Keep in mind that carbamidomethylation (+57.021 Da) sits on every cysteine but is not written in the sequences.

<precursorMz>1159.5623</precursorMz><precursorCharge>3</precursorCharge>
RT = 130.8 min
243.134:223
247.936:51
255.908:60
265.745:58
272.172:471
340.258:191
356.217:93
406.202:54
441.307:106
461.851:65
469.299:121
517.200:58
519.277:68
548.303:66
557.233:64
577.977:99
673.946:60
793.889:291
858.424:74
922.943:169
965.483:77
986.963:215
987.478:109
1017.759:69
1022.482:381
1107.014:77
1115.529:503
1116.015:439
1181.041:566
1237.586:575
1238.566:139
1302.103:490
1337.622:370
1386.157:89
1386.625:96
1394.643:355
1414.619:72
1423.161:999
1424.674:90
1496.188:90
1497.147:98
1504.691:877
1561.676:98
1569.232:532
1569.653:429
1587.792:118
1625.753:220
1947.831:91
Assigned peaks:
ion	m/z
y2	272.172
y13^2	793.889
y14^2	858.424
y15^2	922.943
y16^2	986.963
y17^2	1022.482
y18^2	1115.529
y19^2	1181.041
y20^2	1237.586
y21^2	1302.103
y22^2	1337.622
y23^2	1394.643
y24^2	1423.161
y25^2	1504.691
y27^2	1625.753
b3	340.258
b4	469.299
y18-NH3^2	1107.014
y25-NH3^2	1496.188
a4	441.307
internal LE	243.134
internal LLE	356.217
internal LLEY	519.277
Best match: LLLEYGNAELMWAQEEPRNQGAYYHVEPR
Assignment confidence: 99%
Modifications: none | Chemical formula: C156H230N42O47S | Calculated mass: 3475.6619 Da | Share of listed intensity explained: 70% | Bonds covered: 16 of 28 | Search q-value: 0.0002 | Neutral mass: 3475.665 Da | Stretches of unproven order: P17-E27, P28-R29

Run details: Species listed for the study: Leishmania tarentolae and Trypanosoma cruzi cruzi. Protease for the digest: trypsin. These spectra were measured on Q Exactive.